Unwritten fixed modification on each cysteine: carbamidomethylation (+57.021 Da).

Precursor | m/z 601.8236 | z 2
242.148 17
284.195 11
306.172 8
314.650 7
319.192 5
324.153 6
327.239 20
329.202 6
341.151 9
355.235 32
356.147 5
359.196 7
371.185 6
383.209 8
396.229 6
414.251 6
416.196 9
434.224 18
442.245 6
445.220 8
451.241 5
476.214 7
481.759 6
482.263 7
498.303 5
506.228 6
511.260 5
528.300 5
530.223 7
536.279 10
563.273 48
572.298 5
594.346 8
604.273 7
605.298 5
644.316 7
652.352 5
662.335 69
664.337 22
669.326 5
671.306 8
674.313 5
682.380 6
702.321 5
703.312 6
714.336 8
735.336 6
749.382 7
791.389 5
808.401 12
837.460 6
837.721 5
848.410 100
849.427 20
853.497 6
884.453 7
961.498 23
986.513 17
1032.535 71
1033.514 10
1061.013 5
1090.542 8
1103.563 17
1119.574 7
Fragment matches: y3 +ATK 319.192 | y4 +D 434.224 | y5 +E 563.273 | y6 +V 662.335 | y7 +W 848.410 | y8 +L 961.498 | y9 +A 1032.535 | y10 +A 1103.563 | b3 +VAA 242.148 | b4 +L 355.235 | b8 884.453 | y6-H2O 644.316 | y7-NH3^2 416.196 | a4 327.239 | internal AALW 442.245 | internal WVED 530.223
Potential peptides:
1. VAALWVEDATK (prob. 99%)
Molecular formula: C55H87N13O17
Theoretical neutral mass: 1201.6343 Da
Matched intensity: 56%
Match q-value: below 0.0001
Neutral mass: 1201.633 Da
Order taken from the database: A9-K11

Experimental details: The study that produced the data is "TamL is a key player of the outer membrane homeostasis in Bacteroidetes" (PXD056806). The sample was prepared from Flavobacterium johnsoniae. Sample details: medium: CYE medium. The proteins had been digested by trypsin. The instrument in this experiment was timsTOF Pro.